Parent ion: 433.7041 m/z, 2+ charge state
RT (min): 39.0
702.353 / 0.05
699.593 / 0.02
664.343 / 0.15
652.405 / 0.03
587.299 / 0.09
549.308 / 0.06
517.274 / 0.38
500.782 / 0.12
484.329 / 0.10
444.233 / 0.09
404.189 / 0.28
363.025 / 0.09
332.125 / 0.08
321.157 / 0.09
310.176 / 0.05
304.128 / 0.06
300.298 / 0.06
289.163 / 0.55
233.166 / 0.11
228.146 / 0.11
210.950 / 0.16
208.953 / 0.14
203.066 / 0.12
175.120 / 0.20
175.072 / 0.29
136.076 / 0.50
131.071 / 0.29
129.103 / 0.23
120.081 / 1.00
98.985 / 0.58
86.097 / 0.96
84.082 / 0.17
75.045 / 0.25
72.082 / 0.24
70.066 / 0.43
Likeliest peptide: DSFLDNR [very strong]
Calculated monoisotopic mass: 865.3930 Da; Explained intensity: 49%; Bond coverage: 5 of 6; Source protein: Pv-fam-g protein (PF3D7_1455300, Q8IKS5); Protein positions: 291-297; Protein's organism: Plasmodium falciparum; Residues the ladder does not order: D1-S2
Assigned peaks: y1 = 175.12, y2 = 289.16, y3 = 404.19, y4 = 517.27, y5 = 664.34, b2 = 203.07, b3-H2O = 332.13, a2 = 175.07, immonium L/I = 86.10, immonium F = 120.08

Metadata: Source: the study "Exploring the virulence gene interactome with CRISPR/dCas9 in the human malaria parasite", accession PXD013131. In terms of species, the sample is from Plasmodium falciparum 3D7. The sample: strain: 3D7. Protein digestion was performed with trypsin. Instrument: Q Exactive HF-X, HCD.